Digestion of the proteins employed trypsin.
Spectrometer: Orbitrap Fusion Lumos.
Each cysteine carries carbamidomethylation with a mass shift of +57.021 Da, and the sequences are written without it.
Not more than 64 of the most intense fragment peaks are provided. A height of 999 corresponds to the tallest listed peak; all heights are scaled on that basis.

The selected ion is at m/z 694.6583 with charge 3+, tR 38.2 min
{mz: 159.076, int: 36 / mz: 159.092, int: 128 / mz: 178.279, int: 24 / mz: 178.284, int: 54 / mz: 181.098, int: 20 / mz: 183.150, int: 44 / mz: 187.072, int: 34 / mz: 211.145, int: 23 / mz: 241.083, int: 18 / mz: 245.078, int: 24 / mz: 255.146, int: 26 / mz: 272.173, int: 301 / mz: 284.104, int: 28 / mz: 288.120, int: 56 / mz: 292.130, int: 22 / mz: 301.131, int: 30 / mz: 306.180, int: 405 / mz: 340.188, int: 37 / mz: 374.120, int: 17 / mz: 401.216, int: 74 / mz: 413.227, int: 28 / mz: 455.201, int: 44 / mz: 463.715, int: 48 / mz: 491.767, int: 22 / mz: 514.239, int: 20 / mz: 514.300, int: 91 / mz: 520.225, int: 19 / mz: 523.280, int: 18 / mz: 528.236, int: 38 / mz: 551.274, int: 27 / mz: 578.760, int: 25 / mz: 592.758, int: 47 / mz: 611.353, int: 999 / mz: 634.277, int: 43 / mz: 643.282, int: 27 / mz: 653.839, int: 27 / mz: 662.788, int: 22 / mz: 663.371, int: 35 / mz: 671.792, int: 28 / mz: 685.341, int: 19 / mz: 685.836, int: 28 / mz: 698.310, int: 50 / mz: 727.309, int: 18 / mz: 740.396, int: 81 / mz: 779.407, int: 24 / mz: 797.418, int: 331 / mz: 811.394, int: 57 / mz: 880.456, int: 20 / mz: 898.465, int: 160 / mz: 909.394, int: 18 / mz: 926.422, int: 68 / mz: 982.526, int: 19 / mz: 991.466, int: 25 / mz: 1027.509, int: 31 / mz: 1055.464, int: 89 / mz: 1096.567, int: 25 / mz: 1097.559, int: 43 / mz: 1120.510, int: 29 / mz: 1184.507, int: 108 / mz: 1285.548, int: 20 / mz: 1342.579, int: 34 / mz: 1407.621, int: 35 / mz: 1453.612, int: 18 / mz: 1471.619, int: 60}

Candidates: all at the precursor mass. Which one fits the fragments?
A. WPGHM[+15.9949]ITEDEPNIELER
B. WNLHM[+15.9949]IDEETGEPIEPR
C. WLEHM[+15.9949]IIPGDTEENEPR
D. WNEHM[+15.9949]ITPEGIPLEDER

B, i.e. WNLHM[+15.9949]IDEETGEPIEPR.

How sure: very high
What each peak is:
m/z 272.173: y2
m/z 401.216: y3
m/z 514.300: y4
m/z 611.353: y5
m/z 306.180: y5^2+
m/z 740.396: y6
m/z 797.418: y7
m/z 898.465: y8
m/z 1027.509: y9
m/z 301.131: b2
m/z 551.274: b4
m/z 698.310: b5
m/z 811.394: b6
m/z 926.422: b7
m/z 463.715: b7^2+
m/z 1055.464: b8
m/z 528.236: b8^2+
m/z 1184.507: b9
m/z 592.758: b9^2+
m/z 1285.548: b10
m/z 643.282: b10^2+
m/z 1342.579: b11
m/z 671.792: b11^2+
m/z 1471.619: b12
m/z 255.146: y2-17
m/z 779.407: y7-18
m/z 880.456: y8-18
m/z 284.104: b2-17
m/z 909.394: b7-17
m/z 455.201: b7-17^2+
m/z 991.466: b8-64
m/z 1120.510: b9-64
m/z 634.277: b10-18^2+
m/z 662.788: b11-18^2+
m/z 1407.621: b12-64
m/z 1453.612: b12-18
m/z 727.309: b12-18^2+
m/z 523.280: a4
m/z 159.076: int TG
m/z 183.150: int PI-28
m/z 187.072: int GE
m/z 211.145: int PI
m/z 245.078: int DE
m/z 288.120: int ETG
m/z 340.188: int EPI
m/z 374.120: int DEE
m/z 159.092: immonium W